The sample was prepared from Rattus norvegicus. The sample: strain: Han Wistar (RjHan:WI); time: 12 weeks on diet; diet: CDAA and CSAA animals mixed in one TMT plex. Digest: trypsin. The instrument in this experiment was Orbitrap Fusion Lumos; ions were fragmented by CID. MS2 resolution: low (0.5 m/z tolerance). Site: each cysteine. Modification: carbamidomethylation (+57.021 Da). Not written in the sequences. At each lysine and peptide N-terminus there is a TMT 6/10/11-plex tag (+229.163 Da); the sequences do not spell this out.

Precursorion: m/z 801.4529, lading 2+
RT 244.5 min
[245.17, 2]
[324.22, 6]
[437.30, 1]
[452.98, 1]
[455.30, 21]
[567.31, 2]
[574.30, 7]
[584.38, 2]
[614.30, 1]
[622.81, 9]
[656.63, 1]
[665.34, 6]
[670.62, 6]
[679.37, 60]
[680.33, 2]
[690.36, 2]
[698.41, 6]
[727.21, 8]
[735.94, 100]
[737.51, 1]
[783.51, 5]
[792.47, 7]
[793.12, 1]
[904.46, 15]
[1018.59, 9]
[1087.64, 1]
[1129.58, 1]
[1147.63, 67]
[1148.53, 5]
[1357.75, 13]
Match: LMTDTINEPILL
Match probability: 0.90
Not ruled out: -
Modified residues: only the fixed ones
Formula: C69[13C]4H125N14[15N]O22S
Calculated monoisotopic mass: 1600.8949 Da
Bonds covered: 5 of 11
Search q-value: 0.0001
Measured neutral mass: 1600.891 Da
Cleavage: one end was not made by the enzyme
Order taken from the database: L1-D4, T5-I6, P9-I10
Annotation:
y2+: 245.17
y4-H2O+: 437.30
y4+: 455.30
y5-NH3+: 567.31
y5+: 584.38
b4+: 690.36
y6+: 698.41
p-H2O++: 792.47
b6+: 904.46
b7+: 1018.59
b8-H2O+: 1129.58
b8+: 1147.63
b8+ 13C: 1148.53
b10+: 1357.75